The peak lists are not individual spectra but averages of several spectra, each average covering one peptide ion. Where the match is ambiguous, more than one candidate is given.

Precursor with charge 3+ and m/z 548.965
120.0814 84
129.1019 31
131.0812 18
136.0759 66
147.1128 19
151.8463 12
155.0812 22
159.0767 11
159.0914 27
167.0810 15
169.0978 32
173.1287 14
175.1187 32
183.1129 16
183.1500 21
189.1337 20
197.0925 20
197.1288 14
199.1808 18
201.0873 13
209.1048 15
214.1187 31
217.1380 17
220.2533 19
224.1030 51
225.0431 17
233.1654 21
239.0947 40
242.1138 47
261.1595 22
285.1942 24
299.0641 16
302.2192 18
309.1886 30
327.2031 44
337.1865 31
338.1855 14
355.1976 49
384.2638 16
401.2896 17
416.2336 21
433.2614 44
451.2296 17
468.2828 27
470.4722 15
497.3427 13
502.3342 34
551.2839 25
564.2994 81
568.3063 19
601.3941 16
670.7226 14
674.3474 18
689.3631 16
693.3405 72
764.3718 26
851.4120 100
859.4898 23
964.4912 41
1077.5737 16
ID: VNPGSIILSAEMML[+14.0157]R (0.99)
Mods: methylation on L14; Chemical formula: C71H125N19O21S2; Theoretical neutral mass: 1643.8739 Da; Explained intensity: 45%; Bond coverage: 10 of 14; From protein: Isocitrate dehydrogenase [NADP] (icd, P08200); Residues: 351-365; Residues the ladder does not order: V1-N2, P3-I6
Peak annotations: y(1) 175.1187, y(2) 302.2192, y(3) 433.2614, y(3)++ 217.1380, y(4) 564.2994, y(5) 693.3405, y(6) 764.3718, y(7) 851.4120, y(8) 964.4912, y(9) 1077.5737, b(2) 214.1187, b(6) 568.3063, y(2)-NH3 285.1942, y(3)-NH3 416.2336, b(2)-NH3 197.0925, b(6)-NH3 551.2839, int. PGS-H2O 224.1030, int. PGS 242.1138, int. PGSI 355.1976, int. PGSII 468.2828

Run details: The sample originates from Escherichia coli. Fragmentation: HCD.